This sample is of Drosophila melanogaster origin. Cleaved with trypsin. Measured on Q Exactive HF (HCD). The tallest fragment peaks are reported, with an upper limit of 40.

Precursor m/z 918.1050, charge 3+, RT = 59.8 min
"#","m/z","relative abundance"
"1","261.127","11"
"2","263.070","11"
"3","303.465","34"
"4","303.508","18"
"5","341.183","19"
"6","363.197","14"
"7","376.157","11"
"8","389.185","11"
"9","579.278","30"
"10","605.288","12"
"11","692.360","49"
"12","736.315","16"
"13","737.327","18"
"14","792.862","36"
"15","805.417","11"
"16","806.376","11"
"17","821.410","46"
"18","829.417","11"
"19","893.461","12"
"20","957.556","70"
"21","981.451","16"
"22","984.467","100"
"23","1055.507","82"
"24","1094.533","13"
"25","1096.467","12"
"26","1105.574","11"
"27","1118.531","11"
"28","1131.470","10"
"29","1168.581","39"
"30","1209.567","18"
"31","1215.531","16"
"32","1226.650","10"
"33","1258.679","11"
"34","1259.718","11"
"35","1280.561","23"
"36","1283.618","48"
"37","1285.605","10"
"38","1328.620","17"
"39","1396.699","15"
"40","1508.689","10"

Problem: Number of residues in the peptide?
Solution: 24 amino acid residues.

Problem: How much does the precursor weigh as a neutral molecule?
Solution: 2751.293 Da, calculated as (m/z − 1.00728) × 3.

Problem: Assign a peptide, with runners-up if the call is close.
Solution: LPDKPGDEELDM[+15.9949]LDLAYELTDTSR
Estimated confidence: 0.99
Alternative assignments: none in contention

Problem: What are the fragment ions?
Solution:
261.127  int M[+15.9949]L
263.070  int DM[+15.9949]
341.183  int PDK
363.197  y3
376.157  int LDM[+15.9949]
579.278  y5
605.288  b11(2+)
692.360  y6
792.862  b14(2+)
821.410  y7
981.451  b9
984.467  y8
1055.507  y9
1094.533  b10
1168.581  y10
1209.567  b11
1283.618  y11
1396.699  y12

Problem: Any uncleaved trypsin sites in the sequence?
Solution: No.

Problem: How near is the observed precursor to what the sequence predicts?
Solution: Calculated m/z 918.1005 implies an error of +4.9 ppm.

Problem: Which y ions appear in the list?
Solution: y3, y5, y6, y7, y8, y9, y10, y11 and y12.

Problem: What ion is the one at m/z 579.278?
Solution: m/z 579.278 is identified as y5, representing the last 5 residues (TDTSR), charge 1+.